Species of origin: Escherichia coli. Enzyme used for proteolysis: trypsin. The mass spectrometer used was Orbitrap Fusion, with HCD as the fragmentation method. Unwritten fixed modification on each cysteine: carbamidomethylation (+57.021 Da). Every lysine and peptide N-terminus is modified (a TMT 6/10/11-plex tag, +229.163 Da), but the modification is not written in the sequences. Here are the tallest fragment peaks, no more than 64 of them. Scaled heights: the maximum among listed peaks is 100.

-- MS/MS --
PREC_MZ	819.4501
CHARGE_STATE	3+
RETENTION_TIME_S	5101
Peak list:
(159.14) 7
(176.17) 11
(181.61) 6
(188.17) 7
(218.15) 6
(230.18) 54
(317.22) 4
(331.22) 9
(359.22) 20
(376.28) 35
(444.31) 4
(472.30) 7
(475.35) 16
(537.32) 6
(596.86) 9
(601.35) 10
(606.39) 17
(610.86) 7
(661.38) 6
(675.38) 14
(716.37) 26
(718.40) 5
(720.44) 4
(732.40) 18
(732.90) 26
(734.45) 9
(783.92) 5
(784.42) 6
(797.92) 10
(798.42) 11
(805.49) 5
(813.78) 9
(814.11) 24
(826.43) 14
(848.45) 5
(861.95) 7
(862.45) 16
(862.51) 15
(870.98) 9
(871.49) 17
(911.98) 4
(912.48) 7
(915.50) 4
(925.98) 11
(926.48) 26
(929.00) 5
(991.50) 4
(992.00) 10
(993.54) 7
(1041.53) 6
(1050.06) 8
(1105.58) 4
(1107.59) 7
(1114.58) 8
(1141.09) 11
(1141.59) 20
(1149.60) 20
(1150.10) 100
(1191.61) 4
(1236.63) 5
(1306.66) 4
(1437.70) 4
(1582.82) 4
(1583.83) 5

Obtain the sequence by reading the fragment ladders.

The precursor sits at m/z 819.4501 with charge 3+, so the neutral mass is 2455.328 Da.

The y ions, taken from the C-terminus, build up from water plus a proton (19.018):
y1 376.28: +357.26 = K(+229.16)
y2 475.35: +99.07 = V
y3 606.39: +131.04 = M
y4 734.45: +128.06 = Q
y5 805.49: +71.04 = A
y6 862.51: +57.02 = G
y7 993.54: +131.03 = M
y8 1107.59: +114.05 = N
y9 1236.63: +129.04 = E
The last y ion falls 1219.71 short of MH+, which corresponds to an unread stretch

b series, reading in from the N-terminus, initial value a proton (1.007):
b1 359.22: +358.21 = E with the terminal +229.16
b2 472.30: +113.08 = L/I
b3 601.35: +129.05 = E
b4 716.37: +115.02 = D

From b 716.37, y 1236.63 and the neutral mass: 504.34 = a gap consistent with F + K(+229.16)

Putting the steps together: ELED{504.34}ENMGAQMVK. This is not a full sequence. Read L as L or I.

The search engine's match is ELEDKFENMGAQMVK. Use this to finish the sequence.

The gap of 504.34 is K(tmt)F, calculated 504.326.
Calculated mass 2455.306 Da; observed 2455.328 Da.

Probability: 0.99
Ion assignments: a1 at 331.22, b1 at 359.22, y1 at 376.28, a2 at 444.31, b2 at 472.30, y2 at 475.35, b5++ at 537.32, b3 at 601.35, y3 at 606.39, b6++ at 610.86, b7++ at 675.38, b4 at 716.37, b8++ at 732.40, b8++ 13C at 732.90, y4 at 734.45, b9++ at 797.92, b9++ 13C at 798.42, y5 at 805.49, prec-NH3+++ at 813.78, prec-NH3+++ 13C at 814.11, b10++ at 826.43, b11++ at 861.95, y6 at 862.51, y11++ at 870.98, y11++ 13C at 871.49, b12++ at 925.98, b13++ at 991.50, y7 at 993.54, y8 at 1107.59, y9 at 1236.63